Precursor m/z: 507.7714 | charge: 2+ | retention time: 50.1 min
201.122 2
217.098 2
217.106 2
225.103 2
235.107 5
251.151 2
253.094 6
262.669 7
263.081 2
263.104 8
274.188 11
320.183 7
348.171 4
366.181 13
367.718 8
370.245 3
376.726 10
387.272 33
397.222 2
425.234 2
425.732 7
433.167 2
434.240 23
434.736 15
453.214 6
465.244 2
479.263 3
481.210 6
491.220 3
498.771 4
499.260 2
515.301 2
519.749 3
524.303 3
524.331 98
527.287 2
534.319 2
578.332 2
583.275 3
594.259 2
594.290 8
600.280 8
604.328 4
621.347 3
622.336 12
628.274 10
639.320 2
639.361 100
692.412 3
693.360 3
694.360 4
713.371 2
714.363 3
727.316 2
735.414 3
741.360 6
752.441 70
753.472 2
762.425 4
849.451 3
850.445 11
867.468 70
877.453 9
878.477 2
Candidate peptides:
#1 FDLDHLVR (0.50)
#2 FDLDHIVR (0.50)
Leucine and isoleucine cannot be told apart here.
Observed mass: 1013.528 Da
Peak assignments (top candidate):
a2 235.107
internal HL 251.151
internal DH 253.094
y4++ 262.669
b2 263.104
y2 274.188
y5++ 320.183
internal LDH 366.181
y6-H2O++ 367.718
y3-NH3 370.245
y6++ 376.726
y3 387.272
y7-H2O++ 425.234
y7-NH3++ 425.732
y7++ 434.240
internal DHLV 465.244
internal LDHL 479.263
b4 491.220
precursor-H2O++ 498.771
precursor-NH3++ 499.260
y4 524.331
a5 600.280
y5-H2O 621.347
y5-NH3 622.336
b5 628.274
y5 639.361
y6-NH3 735.414
b6 741.360
y6 752.441
y7-H2O 849.451
y7-NH3 850.445
y7 867.468

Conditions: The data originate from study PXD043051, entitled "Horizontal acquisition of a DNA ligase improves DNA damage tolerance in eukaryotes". The sample was obtained from Adineta vaga. Bdelloid rotifer Adineta vaga was exposed to X-ray radiation and its soluble proteome was compared with non-irradiated animals at several times after irradiation. The aim was to find proteins induced by ionizing radiation, such as a horizontally acquired DNA ligase. Sample conditions: material: whole animal soluble protein extract. The enzyme used for digestion was trypsin. Recorded on timsTOF Pro.